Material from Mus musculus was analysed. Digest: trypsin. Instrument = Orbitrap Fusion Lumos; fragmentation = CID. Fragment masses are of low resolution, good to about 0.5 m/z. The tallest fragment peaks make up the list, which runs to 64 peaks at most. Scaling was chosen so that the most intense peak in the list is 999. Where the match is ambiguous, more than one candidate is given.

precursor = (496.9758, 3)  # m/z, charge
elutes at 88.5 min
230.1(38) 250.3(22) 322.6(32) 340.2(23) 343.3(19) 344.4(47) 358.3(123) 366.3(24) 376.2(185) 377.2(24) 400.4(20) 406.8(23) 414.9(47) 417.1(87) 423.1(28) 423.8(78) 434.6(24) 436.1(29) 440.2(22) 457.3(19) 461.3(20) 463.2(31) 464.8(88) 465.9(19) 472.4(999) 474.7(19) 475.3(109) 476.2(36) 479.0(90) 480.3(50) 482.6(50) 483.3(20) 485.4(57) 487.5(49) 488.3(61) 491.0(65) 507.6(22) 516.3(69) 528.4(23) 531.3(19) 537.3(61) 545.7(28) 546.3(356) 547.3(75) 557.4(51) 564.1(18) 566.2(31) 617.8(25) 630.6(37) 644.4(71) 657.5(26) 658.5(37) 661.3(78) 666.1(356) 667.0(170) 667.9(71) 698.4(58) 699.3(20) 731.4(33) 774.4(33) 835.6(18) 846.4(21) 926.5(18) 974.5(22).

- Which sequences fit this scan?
  [+229.1629]-LRSEIDAVK[+229.1629] - 99%

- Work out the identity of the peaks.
  472.4 b6++ | 546.3 y3 | 376.2 y1 | 358.3 b4++ or y1-H2O | 475.3 y2 | 661.3 y4 | 547.3 y3 M+1 | 557.4 b8++ | 414.9 b5++ | 476.2 y2 M+1 | 774.4 y5 | 377.2 y1 M+1 | 528.4 y3-H2O

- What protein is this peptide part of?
  Keratin, type II cytoskeletal 75 (Krt75, Q8BGZ7), residues 378 to 386.

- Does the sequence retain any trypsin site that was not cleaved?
  1 found, after R2.

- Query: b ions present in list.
  b5, b6 and b8.

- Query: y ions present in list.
  y1, y2, y3, y4 and y5.